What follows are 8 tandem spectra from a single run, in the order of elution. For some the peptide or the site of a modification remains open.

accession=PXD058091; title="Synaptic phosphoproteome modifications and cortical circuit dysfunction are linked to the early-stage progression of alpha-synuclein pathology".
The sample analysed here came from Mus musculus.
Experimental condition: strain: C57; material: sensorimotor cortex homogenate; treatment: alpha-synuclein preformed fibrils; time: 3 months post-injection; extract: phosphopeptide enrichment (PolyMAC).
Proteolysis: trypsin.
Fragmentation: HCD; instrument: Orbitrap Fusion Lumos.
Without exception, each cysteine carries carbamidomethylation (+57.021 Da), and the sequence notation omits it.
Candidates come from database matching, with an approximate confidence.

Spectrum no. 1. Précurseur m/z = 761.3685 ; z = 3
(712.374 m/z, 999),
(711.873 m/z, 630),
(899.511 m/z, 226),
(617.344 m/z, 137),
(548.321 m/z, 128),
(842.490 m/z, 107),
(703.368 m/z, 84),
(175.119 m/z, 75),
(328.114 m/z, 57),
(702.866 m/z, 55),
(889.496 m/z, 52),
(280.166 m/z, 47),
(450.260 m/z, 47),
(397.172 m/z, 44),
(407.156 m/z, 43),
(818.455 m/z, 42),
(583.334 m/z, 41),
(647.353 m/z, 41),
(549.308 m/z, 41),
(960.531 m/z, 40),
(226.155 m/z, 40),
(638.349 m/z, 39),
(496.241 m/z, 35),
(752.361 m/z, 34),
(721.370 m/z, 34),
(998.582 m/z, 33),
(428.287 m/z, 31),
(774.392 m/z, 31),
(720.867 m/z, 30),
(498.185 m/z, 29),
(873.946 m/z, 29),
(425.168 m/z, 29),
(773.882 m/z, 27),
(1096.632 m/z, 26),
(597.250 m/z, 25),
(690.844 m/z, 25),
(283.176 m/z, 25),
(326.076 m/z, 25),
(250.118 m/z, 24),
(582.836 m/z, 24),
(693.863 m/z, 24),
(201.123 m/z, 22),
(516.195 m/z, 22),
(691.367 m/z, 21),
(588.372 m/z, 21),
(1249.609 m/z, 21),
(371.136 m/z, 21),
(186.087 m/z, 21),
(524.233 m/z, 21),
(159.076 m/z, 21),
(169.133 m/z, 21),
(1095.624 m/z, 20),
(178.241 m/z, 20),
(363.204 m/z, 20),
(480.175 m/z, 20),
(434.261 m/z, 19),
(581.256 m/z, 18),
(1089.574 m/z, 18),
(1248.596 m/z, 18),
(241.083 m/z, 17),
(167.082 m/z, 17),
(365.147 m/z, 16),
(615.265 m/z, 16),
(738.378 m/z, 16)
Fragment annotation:
- b2, 159.076
- b3, 326.076
- y5, 588.372
- b7-H3PO4, 638.349
- y14²⁺, 738.378
- y15²⁺, 773.882
- y7, 818.455
- y17²⁺, 873.946
- y8, 889.496
- y9, 960.531
Sequence: TGS(ph)PLTVATGNDQAATEAKIEK (prob. 0.85)
Modified residues: phosphorylation on S3
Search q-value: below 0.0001
Protein match: SH3-containing GRB2-like protein 3-interacting protein 1 (Sgip1, Q8VD37)
Stretches of unproven order: T1-G2, P4-L5, T6-V7, T9-Q13, T16-E17, A18-K22

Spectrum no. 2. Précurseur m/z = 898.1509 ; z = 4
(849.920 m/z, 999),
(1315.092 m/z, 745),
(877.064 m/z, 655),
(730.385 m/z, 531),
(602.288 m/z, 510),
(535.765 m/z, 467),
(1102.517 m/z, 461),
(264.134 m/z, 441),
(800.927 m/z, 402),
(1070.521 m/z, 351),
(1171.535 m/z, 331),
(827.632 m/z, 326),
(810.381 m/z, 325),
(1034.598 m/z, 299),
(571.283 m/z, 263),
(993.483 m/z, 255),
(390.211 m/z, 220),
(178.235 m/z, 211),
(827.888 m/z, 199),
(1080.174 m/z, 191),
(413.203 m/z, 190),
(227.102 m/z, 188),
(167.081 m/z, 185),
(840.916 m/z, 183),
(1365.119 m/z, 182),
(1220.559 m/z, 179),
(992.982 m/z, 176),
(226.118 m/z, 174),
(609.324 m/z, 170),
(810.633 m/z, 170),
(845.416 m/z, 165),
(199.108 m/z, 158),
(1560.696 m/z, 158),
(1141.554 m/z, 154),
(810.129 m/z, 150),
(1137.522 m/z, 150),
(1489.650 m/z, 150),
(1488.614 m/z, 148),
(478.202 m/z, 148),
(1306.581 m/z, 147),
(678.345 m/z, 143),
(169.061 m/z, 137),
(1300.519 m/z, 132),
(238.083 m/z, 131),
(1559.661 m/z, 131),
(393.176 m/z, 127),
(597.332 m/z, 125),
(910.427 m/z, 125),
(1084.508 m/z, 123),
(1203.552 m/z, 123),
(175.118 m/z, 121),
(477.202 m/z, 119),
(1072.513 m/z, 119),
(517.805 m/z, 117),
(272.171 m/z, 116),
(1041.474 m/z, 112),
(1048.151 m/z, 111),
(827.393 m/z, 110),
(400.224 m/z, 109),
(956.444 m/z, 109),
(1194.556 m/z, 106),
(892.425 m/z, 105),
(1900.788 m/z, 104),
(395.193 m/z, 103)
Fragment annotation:
- b2-NH3, 169.061
- y1, 175.118
- y3, 390.211
- int PESV, 413.203
- y9²⁺, 535.765
- y10²⁺, 571.283
- y5, 602.288
- int PPESVV, 609.324
- y6, 730.385
- y29⁴⁺, 810.129
- y29⁴⁺+i, 810.381
- y29⁴⁺+2i, 810.633
- y7-H2O, 827.393
- y7, 845.416
- y23³⁺, 877.064
- y8-NH3, 956.444
- y17²⁺, 992.982
- y17²⁺+i, 993.483
- y9, 1070.521
- y20²⁺, 1137.522
- y10, 1141.554
- y23-NH3²⁺, 1306.581
- y23²⁺, 1315.092
Sequence: GQS(ph)PPESVVPEESSDVREGCLEAPQDKPDQSR (prob. 0.70) or GQSPPES(ph)VVPEESSDVREGCLEAPQDKPDQSR (prob. 0.20)
Too few site-determining ions to place the modification firmly.
Protein match: Serine/threonine-protein kinase LMTK2 (Lmtk2, Q3TYD6)

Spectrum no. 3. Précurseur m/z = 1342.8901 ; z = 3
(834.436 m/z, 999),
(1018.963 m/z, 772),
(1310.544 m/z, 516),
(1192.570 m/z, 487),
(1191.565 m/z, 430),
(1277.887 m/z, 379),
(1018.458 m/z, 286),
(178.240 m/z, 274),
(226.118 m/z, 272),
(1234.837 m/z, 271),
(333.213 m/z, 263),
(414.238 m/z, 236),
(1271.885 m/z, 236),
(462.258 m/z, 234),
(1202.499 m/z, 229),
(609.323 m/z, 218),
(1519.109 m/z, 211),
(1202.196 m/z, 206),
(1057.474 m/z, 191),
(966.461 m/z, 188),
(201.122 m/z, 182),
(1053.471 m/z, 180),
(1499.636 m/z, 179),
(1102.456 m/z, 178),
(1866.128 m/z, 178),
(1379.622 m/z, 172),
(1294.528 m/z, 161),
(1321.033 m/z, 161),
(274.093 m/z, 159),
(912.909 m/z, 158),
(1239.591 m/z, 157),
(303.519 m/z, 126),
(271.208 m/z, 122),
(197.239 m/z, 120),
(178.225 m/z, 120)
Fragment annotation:
- a2, 201.122
- y3, 333.213
- b4, 414.238
- y4, 462.258
- y5, 609.323
- y7, 834.436
- y18²⁺, 1018.458
- b10, 1057.474
- y10, 1191.565
- y10+i, 1192.570
Sequence: DLKGPSSQEDES(ph)GGLEDS(ph)PDRGACSTPEMPQFESVK (prob. 0.35) or DLKGPSSQEDESGGLEDS(ph)PDRGACST(ph)PEMPQFESVK (prob. 0.05)
Too few site-determining ions to place the modification firmly.

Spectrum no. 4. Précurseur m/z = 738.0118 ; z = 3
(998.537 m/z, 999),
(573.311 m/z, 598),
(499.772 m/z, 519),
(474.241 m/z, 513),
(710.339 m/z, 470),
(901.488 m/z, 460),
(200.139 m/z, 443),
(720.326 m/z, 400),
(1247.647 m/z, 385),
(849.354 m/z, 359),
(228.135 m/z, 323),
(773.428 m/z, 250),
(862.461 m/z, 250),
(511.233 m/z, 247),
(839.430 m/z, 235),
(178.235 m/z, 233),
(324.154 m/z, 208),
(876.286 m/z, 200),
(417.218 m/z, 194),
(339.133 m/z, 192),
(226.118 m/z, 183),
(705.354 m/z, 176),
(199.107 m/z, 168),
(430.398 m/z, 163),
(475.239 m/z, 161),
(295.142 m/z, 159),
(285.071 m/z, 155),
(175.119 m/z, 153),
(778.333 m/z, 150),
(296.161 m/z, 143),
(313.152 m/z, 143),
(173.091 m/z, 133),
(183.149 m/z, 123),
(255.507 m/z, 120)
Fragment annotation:
- y1, 175.119
- int GAP, 226.118
- int PGAS, 313.152
- b4-H3PO4, 339.133
- y5, 417.218
- y6, 474.241
- y12²⁺, 499.772
- int PPGMGA, 511.233
- y7, 573.311
- precursor-H3PO4³⁺, 705.354
- y9, 773.428
- b10-H3PO4, 849.354
- y11, 901.488
- y12, 998.537
Sequence: (pyro)-QSGT(ph)PPGMGAPGIPGASIVGGAGGR (prob. 0.70) or (pyro)-QS(ph)GTPPGMGAPGIPGASIVGGAGGR (prob. 0.20)
Too few site-determining ions to place the modification firmly.
Protein match: RAB11-binding protein RELCH (Relch, Q148V7)

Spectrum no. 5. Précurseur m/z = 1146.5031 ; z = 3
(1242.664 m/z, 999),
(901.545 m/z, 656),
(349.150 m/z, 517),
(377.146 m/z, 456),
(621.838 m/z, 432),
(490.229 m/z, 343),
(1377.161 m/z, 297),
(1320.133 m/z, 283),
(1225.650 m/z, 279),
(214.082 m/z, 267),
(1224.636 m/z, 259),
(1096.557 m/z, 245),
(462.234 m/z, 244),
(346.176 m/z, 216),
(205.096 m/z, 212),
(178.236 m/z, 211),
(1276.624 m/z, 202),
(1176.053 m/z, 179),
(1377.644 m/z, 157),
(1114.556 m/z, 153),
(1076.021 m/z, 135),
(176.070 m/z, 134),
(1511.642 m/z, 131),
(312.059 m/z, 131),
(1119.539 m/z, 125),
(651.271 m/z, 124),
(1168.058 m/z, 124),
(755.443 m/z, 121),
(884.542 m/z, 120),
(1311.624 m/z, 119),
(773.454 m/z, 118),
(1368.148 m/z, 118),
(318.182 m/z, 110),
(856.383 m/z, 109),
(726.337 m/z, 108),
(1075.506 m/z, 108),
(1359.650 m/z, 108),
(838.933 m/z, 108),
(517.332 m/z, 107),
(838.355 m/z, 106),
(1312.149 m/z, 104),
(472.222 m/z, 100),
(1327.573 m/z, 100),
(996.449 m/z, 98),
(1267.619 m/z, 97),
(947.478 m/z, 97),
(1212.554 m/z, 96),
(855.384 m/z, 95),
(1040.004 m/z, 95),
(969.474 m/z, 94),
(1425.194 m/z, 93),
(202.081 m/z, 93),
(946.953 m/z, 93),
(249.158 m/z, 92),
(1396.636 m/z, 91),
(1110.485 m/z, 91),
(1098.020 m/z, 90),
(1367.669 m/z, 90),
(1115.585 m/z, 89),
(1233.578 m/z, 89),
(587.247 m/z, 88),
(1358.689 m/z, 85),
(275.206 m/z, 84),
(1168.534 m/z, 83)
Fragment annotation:
- int NS, 202.081
- b3-H3PO4, 214.082
- y2, 275.206
- b3, 312.059
- b4-H3PO4, 377.146
- b5-H3PO4, 490.229
- y4, 517.332
- y10²⁺, 621.838
- int PEDIRD, 726.337
- y14-H3PO4²⁺, 838.933
- y7, 901.545
- y16-H3PO4²⁺, 946.953
- y17-H3PO4²⁺, 1040.004
- y20-H3PO4²⁺, 1176.053
- y10-H2O, 1224.636
- y10-NH3, 1225.650
- y10, 1242.664
Sequence: SGS(ph)YLNSSINSAWSEHS(ph)LDPEDIRDELKK (prob. 0.50) or S(ph)GSYLNSSINSAWSEHS(ph)LDPEDIRDELKK (prob. 0.25) or SGS(ph)YLNSSINSAWS(ph)EHSLDPEDIRDELKK (prob. 0.05)
Too few site-determining ions to place the modification firmly.

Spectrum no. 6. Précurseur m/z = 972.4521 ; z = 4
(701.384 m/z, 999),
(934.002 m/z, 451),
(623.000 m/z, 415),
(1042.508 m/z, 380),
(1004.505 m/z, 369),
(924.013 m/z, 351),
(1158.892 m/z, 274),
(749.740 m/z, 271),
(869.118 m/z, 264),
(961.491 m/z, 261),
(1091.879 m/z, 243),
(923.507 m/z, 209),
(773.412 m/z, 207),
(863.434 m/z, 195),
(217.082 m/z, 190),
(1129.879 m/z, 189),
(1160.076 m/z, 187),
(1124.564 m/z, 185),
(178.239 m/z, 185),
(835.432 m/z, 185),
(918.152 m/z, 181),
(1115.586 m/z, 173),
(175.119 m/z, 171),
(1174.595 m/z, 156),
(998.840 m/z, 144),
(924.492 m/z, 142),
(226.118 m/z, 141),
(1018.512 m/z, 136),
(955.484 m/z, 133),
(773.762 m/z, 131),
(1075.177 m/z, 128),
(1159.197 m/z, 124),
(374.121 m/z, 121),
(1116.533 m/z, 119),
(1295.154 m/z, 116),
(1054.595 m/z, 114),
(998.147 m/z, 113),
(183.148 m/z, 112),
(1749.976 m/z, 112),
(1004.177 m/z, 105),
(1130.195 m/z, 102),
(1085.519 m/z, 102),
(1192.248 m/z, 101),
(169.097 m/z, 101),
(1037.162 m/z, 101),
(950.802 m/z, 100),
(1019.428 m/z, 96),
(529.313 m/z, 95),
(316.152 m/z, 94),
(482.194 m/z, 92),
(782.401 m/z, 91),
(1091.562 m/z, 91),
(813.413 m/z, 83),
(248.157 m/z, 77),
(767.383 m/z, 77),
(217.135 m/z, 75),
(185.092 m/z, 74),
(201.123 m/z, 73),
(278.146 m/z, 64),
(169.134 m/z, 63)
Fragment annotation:
- y1, 175.119
- b2, 217.082
- b3, 316.152
- int DEE, 374.121
- y17³⁺, 623.000
- y13²⁺, 701.384
- y21³⁺, 782.401
- y8, 863.434
- y17²⁺, 934.002
- y26³⁺, 950.802
- y29³⁺, 1075.177
- y20²⁺, 1124.564
Sequence: TDVSNFDEEFTGEAPTLS(ph)PPRDARPLTAAEQAAFR (prob. 0.70) or TDVSNFDEEFTGEAPT(ph)LSPPRDARPLTAAEQAAFR (prob. 0.10)
Too few site-determining ions to place the modification firmly.
Protein match: Serine/threonine-protein kinase N1 (Pkn1, P70268)

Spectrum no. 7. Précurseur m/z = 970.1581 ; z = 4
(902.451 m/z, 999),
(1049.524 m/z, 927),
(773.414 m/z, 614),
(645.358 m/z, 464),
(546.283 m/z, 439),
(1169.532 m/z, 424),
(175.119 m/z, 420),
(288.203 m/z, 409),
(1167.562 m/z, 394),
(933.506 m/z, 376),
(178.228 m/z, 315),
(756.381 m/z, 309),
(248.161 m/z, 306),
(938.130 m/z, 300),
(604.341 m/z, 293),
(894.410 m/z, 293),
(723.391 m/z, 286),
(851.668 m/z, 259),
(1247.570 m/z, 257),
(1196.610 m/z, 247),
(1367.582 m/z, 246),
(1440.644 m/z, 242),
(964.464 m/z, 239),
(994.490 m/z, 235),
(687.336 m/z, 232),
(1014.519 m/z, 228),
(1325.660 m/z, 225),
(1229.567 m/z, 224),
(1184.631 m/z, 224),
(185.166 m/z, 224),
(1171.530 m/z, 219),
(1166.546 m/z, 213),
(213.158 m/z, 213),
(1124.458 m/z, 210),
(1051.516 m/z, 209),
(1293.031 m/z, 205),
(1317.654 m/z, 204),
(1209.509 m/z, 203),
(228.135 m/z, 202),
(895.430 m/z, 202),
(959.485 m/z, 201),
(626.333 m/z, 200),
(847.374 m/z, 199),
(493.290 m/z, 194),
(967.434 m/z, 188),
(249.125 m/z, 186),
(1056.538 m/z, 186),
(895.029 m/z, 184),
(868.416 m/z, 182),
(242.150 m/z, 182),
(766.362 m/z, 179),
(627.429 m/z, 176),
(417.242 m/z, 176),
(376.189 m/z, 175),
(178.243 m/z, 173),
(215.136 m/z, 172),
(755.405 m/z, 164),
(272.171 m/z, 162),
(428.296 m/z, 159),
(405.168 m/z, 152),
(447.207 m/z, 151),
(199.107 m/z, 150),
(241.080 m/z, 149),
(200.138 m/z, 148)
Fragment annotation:
- y1, 175.119
- y2, 288.203
- y3, 417.242
- y4, 546.283
- y5, 645.358
- y6-H2O, 755.405
- y6-NH3, 756.381
- y6, 773.414
- b21³⁺, 851.668
- y7, 902.451
- y8, 1049.524
- y9, 1196.610
- y19²⁺, 1247.570
- y10, 1325.660
- y11, 1440.644
Sequence: SAKDS(ph)DDEEEVVHVDRDHFM(ox)DEFFEQVEEIR (prob. 0.45) or S(ph)AKDSDDEEEVVHVDRDHFM(ox)DEFFEQVEEIR (prob. 0.45)
Too few site-determining ions to place the modification firmly.
Protein match: Syntaxin-1B (Stx1b, P61264)

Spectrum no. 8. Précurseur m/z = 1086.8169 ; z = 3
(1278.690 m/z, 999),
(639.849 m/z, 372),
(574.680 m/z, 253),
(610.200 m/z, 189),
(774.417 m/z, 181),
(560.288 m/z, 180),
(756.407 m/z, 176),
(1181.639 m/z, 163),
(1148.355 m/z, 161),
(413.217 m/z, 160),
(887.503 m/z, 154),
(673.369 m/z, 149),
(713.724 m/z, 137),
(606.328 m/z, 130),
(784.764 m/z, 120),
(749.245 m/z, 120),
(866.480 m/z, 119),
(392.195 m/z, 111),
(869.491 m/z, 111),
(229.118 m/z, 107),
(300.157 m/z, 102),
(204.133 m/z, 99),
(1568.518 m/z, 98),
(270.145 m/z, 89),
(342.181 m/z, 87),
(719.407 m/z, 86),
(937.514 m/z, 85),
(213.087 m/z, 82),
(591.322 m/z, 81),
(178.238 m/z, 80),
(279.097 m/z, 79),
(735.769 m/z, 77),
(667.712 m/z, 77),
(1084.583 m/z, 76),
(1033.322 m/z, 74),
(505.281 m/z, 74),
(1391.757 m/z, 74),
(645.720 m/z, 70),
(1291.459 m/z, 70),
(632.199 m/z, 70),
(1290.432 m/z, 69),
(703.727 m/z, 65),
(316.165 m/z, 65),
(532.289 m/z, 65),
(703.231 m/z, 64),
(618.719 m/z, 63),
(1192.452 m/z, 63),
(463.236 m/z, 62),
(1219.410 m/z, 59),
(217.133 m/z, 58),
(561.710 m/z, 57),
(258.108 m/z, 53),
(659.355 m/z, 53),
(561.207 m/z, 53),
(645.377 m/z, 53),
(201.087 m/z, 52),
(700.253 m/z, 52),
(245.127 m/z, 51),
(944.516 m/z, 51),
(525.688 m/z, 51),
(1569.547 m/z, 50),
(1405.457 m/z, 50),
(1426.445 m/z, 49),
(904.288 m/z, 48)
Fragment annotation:
- int AE, 201.087
- y2, 204.133
- int DP, 213.087
- int PF-CO, 217.133
- int VE, 229.118
- int PF, 245.127
- int GAE, 258.108
- b2, 279.097
- int AVE, 300.157
- int PFA, 316.165
- int PPF, 342.181
- y4, 392.195
- int PPFA, 413.217
- int PFAF, 463.236
- y5, 505.281
- int PPFAF, 560.288
- y11²⁺, 591.322
- y6, 606.328
- y12²⁺, 639.849
- int PPFAFL, 673.369
- b14-H3PO4²⁺, 700.253
- b13²⁺, 713.724
- y7, 719.407
- b15-H3PO4²⁺, 735.769
- b14²⁺, 749.245
- b15²⁺, 784.764
- y8, 866.480
- y9, 937.514
- y10, 1084.583
- y11, 1181.639
- y12, 1278.690
- y13, 1391.757
- b13, 1426.445
- b15, 1568.518
Sequence: YDPDSGHDS(ph)GAEDAAVEALPPFAFLTIGMGK (prob. 0.50) or YDPDS(ph)GHDSGAEDAAVEALPPFAFLTIGMGK (prob. 0.50)
Too few site-determining ions to place the modification firmly.
Protein match: Tripartite motif-containing protein 46 (Trim46, Q7TNM2)